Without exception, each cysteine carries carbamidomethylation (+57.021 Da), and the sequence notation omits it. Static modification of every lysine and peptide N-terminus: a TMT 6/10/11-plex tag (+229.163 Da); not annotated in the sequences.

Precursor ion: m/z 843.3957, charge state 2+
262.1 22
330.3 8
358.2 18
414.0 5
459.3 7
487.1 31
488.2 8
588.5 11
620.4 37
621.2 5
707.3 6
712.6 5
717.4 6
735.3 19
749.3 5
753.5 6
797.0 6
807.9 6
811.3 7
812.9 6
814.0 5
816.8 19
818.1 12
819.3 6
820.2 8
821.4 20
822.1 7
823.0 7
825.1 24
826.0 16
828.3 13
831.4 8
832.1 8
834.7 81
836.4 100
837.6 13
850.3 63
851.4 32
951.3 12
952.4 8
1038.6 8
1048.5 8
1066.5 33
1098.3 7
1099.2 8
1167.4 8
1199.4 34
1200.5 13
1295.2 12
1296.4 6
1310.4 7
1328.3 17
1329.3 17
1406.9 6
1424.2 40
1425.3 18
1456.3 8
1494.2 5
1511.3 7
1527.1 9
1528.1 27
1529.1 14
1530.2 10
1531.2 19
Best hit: QETFDSETQESR
Match confidence: firm
PTMs: only the fixed ones | Elemental formula: C66[13C]4H109N18[15N]O29 | Calculated mass: 1684.7743 Da | Error: +1.5 ppm | Bond coverage: 9 of 11
Identified fragments:
262.1 y(2)
330.3 a(1)
358.2 b(1)
459.3 a(2)
487.1 b(2)
488.2 b(2) 13C
588.5 b(3)
620.4 y(5)
621.2 y(5) 13C
707.3 a(4)
717.4 b(4)-H2O
735.3 b(4)
749.3 y(6)
834.7 parent-H2O++
836.4 y(7)
850.3 b(5)
851.4 b(5) 13C
951.3 y(8)
952.4 y(8) 13C
1048.5 b(7)-H2O
1066.5 b(7)
1098.3 y(9)
1167.4 b(8)
1199.4 y(10)
1200.5 y(10) 13C
1310.4 y(11)-H2O
1328.3 y(11)
1329.3 y(11) 13C

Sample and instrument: Organisms in this study: Homo sapiens and Mus musculus. The sample: material: hippocampus; tmt channels: Ubqln2 knockout and wild type littermates mixed; method: TMT10-plex SPS-MS3, Orbitrap Fusion; fraction: 4. Enzyme: trypsin. Fragmentation method: CID. Fragment masses are of low resolution, good to about 0.5 m/z.